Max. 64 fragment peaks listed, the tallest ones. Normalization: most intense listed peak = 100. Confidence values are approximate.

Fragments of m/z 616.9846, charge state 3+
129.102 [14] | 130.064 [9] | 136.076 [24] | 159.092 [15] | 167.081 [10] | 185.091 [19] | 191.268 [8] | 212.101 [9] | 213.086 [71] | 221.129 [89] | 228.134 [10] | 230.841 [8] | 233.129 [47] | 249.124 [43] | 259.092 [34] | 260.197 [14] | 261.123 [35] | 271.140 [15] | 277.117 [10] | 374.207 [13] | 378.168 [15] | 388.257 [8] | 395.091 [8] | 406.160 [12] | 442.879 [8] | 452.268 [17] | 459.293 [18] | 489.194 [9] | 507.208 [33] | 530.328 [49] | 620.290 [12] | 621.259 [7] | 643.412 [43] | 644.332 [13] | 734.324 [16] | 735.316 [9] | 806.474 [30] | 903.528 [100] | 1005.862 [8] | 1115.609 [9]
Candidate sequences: {"TFEEINPDPYIAAQLK": 0.99}
Modifications: none | Chemical formula: C85H129N19O27 | Precursor mass error: +0.8 ppm | Explained intensity: 87% | From protein: linoleate 8R-lipoxygenase (ASPBRDRAFT_127895, A0A1L9UH05) | Protein positions: 503-518 | Taxon: Aspergillus brasiliensis | Precursor neutral mass: 1847.932 Da | Residues whose order the peaks leave open: T1-F2, P7-D8, L15-K16
Fragment ions:
129.102 [14] "y1-18" | 130.064 [9] "n/a" | 136.076 [24] "imm(Y)" | 159.092 [15] "n/a" | 167.081 [10] "n/a" | 185.091 [19] "internal PD-28" | 191.268 [8] "n/a" | 212.101 [9] "internal NP" | 213.086 [71] "internal PD" | 221.129 [89] "a2" | 228.134 [10] "internal IN" | 230.841 [8] "n/a" | 233.129 [47] "internal PY-28" | 249.124 [43] "b2" | 259.092 [34] "internal EE" | 260.197 [14] "y2" | 261.123 [35] "internal PY" | 271.140 [15] "internal AAQ" | 277.117 [10] "internal FE" | 374.207 [13] "internal PYI" | 378.168 [15] "b3" | 388.257 [8] "y3" | 395.091 [8] "n/a" | 406.160 [12] "internal FEE" | 442.879 [8] "n/a" | 452.268 [17] "y8^2" | 459.293 [18] "y4" | 489.194 [9] "b4-18" | 507.208 [33] "b4" | 530.328 [49] "y5" | 620.290 [12] "b5" | 621.259 [7] "n/a" | 643.412 [43] "y6" | 644.332 [13] "n/a" | 734.324 [16] "n/a" | 735.316 [9] "n/a" | 806.474 [30] "y7" | 903.528 [100] "y8" | 1005.862 [8] "n/a" | 1115.609 [9] "y10"

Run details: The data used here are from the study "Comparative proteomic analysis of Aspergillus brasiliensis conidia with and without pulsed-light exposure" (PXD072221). Sample: Aspergillus brasiliensis CBS 101740. Sample details: strain: CBS 101740; material: conidia; treatment: pulsed light; dose: 1.24 J/cm2. Digestion was done with trypsin. Data acquired on Q Exactive HF.